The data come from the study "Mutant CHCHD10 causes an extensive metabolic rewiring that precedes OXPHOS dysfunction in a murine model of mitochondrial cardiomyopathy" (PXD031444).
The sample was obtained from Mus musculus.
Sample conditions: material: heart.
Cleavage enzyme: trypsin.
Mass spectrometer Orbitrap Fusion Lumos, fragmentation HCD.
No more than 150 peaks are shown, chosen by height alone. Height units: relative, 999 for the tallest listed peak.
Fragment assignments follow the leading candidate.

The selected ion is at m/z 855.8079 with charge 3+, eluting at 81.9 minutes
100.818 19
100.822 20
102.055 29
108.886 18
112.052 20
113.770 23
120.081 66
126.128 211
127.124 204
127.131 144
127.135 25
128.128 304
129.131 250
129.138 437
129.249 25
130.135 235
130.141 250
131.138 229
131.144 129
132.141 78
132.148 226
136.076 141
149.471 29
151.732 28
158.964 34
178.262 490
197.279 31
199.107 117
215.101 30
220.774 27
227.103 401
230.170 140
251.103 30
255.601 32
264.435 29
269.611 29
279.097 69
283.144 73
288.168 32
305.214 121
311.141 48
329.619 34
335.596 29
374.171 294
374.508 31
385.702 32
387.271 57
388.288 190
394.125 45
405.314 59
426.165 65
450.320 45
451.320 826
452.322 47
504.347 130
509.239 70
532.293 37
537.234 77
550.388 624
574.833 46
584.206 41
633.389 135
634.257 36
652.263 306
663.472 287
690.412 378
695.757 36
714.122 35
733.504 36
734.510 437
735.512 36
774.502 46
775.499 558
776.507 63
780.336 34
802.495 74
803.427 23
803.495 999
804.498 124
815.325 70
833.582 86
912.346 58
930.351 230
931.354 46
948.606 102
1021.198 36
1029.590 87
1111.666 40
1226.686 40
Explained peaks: imm. E = 102.055, imm. F = 120.081, tag reporter = 126.128, tag reporter = 127.124, tag reporter = 127.131, tag reporter = 127.135, tag reporter = 128.128, tag reporter = 129.131, tag reporter = 129.138, tag reporter = 130.135, tag reporter = 130.141, tag reporter = 131.138, tag reporter = 131.144, tag reporter = 132.141, tag reporter = 132.148, imm. Y = 136.076, int PE-CO = 199.107, int DV = 215.101, int PE = 227.103, int YD-CO = 251.103, int YD = 279.097, int FY-CO = 283.144, whole tag = 305.214, int FY = 311.141, int PEF = 374.171, int DYD = 394.125, a1 = 405.314, int FYD = 426.165, y1 = 451.320, y1 isotope = 452.322, b2 = 504.347, int PEFY = 537.234, y2 = 550.388, b3 = 633.389, int PEFYD = 652.263, y3 = 663.472, b4 = 690.412, y4 = 734.510, y4 isotope = 735.512, a5 = 775.499, a5 isotope = 776.507, b5 = 803.495, b5 isotope = 804.498, int PEFYDY = 815.325, y5 = 833.582, y6 = 948.606, b7 = 1029.590, y7 = 1111.666, y8 = 1226.686
Interpretation: K[+304.2071]AEGIPEFYDYDVALVK[+304.2071], near certain
Backbone bonds with an ion: 13 of 16
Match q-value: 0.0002
Neutral mass: 2564.402 Da
Stretches of unproven order: K1-A2, P6-E7, F8-Y9